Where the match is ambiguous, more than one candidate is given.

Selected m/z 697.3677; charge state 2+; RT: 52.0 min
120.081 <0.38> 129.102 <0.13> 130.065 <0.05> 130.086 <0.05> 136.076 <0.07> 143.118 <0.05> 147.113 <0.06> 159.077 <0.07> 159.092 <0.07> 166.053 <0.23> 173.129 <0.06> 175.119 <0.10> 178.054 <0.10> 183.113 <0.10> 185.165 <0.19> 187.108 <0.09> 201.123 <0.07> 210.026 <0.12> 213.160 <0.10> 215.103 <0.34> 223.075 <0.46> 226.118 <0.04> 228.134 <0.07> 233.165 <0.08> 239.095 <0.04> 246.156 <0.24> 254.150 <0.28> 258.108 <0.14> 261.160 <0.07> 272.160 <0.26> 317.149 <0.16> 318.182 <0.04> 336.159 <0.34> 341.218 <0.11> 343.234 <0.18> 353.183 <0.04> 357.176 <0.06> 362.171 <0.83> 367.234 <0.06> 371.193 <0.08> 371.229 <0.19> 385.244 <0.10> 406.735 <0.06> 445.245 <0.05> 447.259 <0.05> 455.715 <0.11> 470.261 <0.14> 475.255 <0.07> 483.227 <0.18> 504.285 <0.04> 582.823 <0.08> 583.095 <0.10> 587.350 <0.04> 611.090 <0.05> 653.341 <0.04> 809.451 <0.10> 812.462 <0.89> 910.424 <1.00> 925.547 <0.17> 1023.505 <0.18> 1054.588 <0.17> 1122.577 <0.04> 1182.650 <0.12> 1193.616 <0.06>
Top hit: VTAVIPC[Carbamidomethyl]FPYAR
Probability correct: 99%
Molecular formula: C65H100N16O16S; Intensity explained: 34%; Measured neutral mass: 1392.721 Da; Order not fixed by the main ion series: V1-T2, P6-C7, F8-Y10
Ion assignments: 910.42 is y7 | 120.08 is immonium F | 254.15 is b3-H2O | 272.16 is b3 | 246.16 is y2 | 371.23 is b4 | 343.23 is a4 | 1023.51 is y8 | 455.72 is y7++ | 183.11 is b2-H2O | 385.24 is int. TAVI | 175.12 is y1 | 201.12 is b2 | 136.08 is immonium Y | 173.13 is a2 | 1193.62 is y10 | 1122.58 is y9 | 653.34 is y5
Probable second peptide in the scan: IVQELPQLLDAR, charge 2, m/z 697.91; its peaks: 213.16 is b2 | 341.22 is b3 | 470.26 is b4 | 587.35 is y5 | 812.46 is y7 | 925.55 is y8 | 1054.59 is y9 | 1182.65 is y10

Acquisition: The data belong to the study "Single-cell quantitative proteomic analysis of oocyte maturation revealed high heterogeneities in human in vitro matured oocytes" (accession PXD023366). The sample analysed here came from Homo sapiens. The sample: material: oocyte (single cell); time: metaphase II; treatment: in vitro maturation. Protein digestion was performed with trypsin. Instrument: Q Exactive HF (fragmentation by HCD).